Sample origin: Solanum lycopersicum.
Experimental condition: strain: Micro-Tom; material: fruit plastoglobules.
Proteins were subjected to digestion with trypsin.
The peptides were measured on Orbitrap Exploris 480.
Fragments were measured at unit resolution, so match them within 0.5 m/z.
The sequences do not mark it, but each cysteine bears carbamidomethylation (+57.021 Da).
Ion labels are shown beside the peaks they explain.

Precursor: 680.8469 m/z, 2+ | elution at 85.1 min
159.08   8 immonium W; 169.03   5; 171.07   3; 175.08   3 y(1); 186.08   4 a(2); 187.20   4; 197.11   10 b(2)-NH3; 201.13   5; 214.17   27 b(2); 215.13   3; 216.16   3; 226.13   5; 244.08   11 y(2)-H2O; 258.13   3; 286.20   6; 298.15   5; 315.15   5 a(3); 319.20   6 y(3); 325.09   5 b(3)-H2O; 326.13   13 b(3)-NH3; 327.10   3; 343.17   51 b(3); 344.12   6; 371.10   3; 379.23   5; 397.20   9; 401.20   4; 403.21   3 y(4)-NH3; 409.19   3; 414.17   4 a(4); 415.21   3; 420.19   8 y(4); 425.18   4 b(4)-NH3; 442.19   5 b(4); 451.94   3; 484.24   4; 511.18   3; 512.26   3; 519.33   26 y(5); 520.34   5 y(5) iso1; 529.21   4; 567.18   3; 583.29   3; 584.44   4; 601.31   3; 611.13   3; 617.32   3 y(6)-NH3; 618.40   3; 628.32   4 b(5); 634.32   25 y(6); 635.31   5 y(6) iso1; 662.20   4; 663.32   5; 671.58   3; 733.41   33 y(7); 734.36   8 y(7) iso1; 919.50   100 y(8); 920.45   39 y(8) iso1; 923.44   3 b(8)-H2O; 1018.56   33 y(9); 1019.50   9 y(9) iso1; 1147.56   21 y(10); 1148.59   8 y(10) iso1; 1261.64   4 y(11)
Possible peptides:
1) VNEVWVDVTGSR	high, 99%
Mods: none
Monoisotopic mass: 1359.6783 Da
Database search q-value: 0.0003
Protein: UBX domain-containing protein (A0A3Q7FS68)
Precursor neutral mass: 1359.679 Da
Order not shown by the fragments: G10-S11